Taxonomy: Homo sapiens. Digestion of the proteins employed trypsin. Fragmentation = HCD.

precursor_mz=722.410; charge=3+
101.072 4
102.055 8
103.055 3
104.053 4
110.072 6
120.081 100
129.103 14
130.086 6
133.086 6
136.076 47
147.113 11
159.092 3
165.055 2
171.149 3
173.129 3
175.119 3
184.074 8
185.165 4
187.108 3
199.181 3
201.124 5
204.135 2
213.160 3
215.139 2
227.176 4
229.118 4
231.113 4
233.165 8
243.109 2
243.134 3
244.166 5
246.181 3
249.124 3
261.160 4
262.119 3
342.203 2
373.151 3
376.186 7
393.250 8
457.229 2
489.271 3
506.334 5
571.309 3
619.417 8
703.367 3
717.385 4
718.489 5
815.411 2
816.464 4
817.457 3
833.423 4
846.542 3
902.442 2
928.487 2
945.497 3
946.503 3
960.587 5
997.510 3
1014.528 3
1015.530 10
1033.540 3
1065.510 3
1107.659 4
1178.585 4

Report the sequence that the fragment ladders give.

Precursor m/z 722.410, charge 3+, neutral mass 2164.208 Da.

y-ion series, C-terminus onward, starting at 19.018 (water plus a proton):
y1 147.113: +128.095 = K
y2 246.181: +99.068 = V
y3 393.250: +147.069 = F
y4 506.334: +113.084 = L/I
y5 619.417: +113.083 = L/I
y6 718.489: +99.072 = V
y7 846.542: +128.053 = Q
y8 960.587: +114.045 = N
y9 1107.659: +147.072 = F
Between the last y ion and the whole peptide (MH+): 1057.56 = a gap of unknown composition

b series (read from the N-terminus; start 1.007, a proton):
b2 261.160: +260.153 = a mass that would fit F + L/I
b3 376.186: +115.026 = D
b4 489.271: +113.085 = L/I
b6 717.385: +228.114 = a mass that would fit D + L/I, or E + V

The complement of y 1107.659 lies 341.18 from b 717.385: a gap of unknown composition

So far the sequence reads (260.153 Da)DL(228.114 Da)(341.18 Da)FNQVLLFVK, with masses in place of the unread parts. Mass does not tell L from I, so L stands for either.

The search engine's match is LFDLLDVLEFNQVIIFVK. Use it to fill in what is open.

LF weighs 260.152, for the gap of 260.153.
LD weighs 228.111, for the gap of 228.114.
VLE weighs 341.195, for the gap of 341.18.
Peptide mass: 2164.218 Da (calculated).

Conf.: 90%
Assignments: 101.072 = imm. Q, 102.055 = imm. E, 120.081 = imm. F, 129.103 = y1-H2O+, 130.086 = y1-NH3+, 147.113 = y1+, 185.165 = internal VL-CO, 199.181 = internal LL-CO, 201.124 = internal DL-CO, 213.160 = internal VL, 215.139 = internal LE-CO, 227.176 = internal LL, 229.118 = internal DL, 233.165 = a2+, 243.109 = internal NQ, 243.134 = internal LE, 246.181 = y2+, 261.160 = b2+, 262.119 = internal FN, 342.203 = internal DLL, 376.186 = b3+, 393.250 = y3+, 457.229 = internal DLLD, 489.271 = b4+, 506.334 = y4+, 619.417 = y5+, 717.385 = b6+, 718.489 = y6+, 846.542 = y7+, 960.587 = y8+, 1107.659 = y9+